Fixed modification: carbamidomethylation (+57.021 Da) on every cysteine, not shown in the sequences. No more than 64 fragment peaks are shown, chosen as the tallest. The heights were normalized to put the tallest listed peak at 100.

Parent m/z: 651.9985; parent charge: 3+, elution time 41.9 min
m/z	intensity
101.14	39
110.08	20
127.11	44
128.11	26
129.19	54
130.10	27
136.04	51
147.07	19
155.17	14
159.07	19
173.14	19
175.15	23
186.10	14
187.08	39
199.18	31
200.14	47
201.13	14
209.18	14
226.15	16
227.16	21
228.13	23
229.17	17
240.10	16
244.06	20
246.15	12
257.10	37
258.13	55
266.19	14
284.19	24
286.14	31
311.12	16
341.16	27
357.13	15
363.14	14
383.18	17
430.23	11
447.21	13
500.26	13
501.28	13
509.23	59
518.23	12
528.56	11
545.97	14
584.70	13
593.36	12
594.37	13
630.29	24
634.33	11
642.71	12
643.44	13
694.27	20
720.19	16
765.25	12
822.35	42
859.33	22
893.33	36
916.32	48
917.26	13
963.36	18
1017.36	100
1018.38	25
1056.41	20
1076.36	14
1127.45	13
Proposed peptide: GAQLTVEQAYAGAGQPQHK [very strong, 99%]
Modifications: none
Elemental formula: C84H132N26O28
Monoisotopic mass: 1952.9704 Da
Error: +1.7 ppm
Matched intensity: 29%
Bonds covered: 10 of 18
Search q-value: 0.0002
Order not shown by the fragments: G1-Q3, L4-Q8, G14-Q15, P16-Q17
Matched peaks: a2 = 101.14, H immonium = 110.08, Y immonium = 136.04, y1 = 147.07, b3-17 = 240.10, b3 = 257.10, y2 = 284.19, y7^2 = 383.18, y9^2 = 447.21, y4 = 509.23, y6 = 694.27, y7 = 765.25, y8 = 822.35, y9 = 893.33, y10 = 1056.41, y11 = 1127.45

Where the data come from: The biological source of the sample is Salmonella phage SPN3US. Sample conditions: material: cells; medium: M9CA medium with glucose. Proteins were proteolysed with trypsin. Spectrometer: Orbitrap Fusion Lumos. Fragment masses are of low resolution, good to about 0.5 m/z.